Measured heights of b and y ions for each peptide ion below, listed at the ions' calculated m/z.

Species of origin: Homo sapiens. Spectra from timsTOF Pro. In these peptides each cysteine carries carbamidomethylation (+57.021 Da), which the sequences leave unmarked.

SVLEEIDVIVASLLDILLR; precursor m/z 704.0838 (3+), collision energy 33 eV
288.203 -- 95 "y2"
742.482 -- 22 "y6"
855.566 -- 100 "y7"
942.598 -- 62 "y8"
998.540 -- 70 "b9"

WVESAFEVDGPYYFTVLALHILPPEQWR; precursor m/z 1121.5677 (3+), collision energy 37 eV
415.198 -- 63 "b3"
502.230 -- 100 "b4"
573.267 -- 35 "b5"
720.335 -- 22 "b6"
812.405 -- 22 "y6"
948.446 -- 61 "b8"
1073.578 -- 73 "y17++"
1122.104 -- 76 "y18++"
1175.632 -- 50 "y9"

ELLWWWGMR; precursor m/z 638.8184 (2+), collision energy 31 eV
243.134 -- 44 "b2"
356.218 -- 100 "b3"
542.297 -- 35 "b4"
735.340 -- 27 "y5"
921.419 -- 85 "y6"
1034.503 -- 41 "y7"
1147.587 -- 34 "y8"

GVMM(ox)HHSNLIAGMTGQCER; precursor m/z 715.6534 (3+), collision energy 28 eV
649.272 -- 47 "y5"
709.291 -- 22 "b6"
718.835 -- 68 "y13++"
748.844 -- 100 "b14++"
750.320 -- 71 "y6"
929.411 -- 64 "y16++"
1122.503 -- 29 "y10"

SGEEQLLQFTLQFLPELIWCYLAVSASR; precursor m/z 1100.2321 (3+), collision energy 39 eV
420.220 -- 100 "y4"
590.326 -- 46 "y6"
866.473 -- 25 "y8"
1026.504 -- 79 "y9"
1212.583 -- 8 "y10"

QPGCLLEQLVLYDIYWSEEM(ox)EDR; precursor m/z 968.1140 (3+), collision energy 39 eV
549.214 -- 83 "y8++"
630.745 -- 71 "y9++"
669.339 -- 100 "b6"
695.266 -- 10 "y5"
824.309 -- 52 "y6"
911.341 -- 71 "y7"
926.440 -- 62 "b8"
1039.524 -- 57 "b9"
1097.420 -- 46 "y8"
1138.593 -- 95 "b10"
1260.484 -- 88 "y9"

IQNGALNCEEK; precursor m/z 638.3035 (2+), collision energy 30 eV
242.150 -- 86 "b2"
356.193 -- 39 "b3"
484.251 -- 74 "b5"
565.229 -- 100 "y4"
679.272 -- 44 "y5"
792.356 -- 17 "y6"
863.393 -- 43 "y7"
920.414 -- 48 "y8"
1034.457 -- 37 "y9"

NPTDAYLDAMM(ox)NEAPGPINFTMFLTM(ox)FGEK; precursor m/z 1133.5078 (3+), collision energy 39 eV
499.215 -- 60 "b5"
627.281 -- 49 "y5"
662.278 -- 60 "b6"
728.328 -- 35 "y6"
741.344 -- 85 "y12++"
775.362 -- 100 "b7"
841.412 -- 56 "y7"
846.412 -- 69 "y14++"
890.389 -- 81 "b8"
923.449 -- 63 "y16++"
958.968 -- 91 "y17++"
961.426 -- 36 "b9"
988.481 -- 21 "y8"
1092.467 -- 45 "b10"
1219.549 -- 74 "y21++"
1239.502 -- 72 "b11"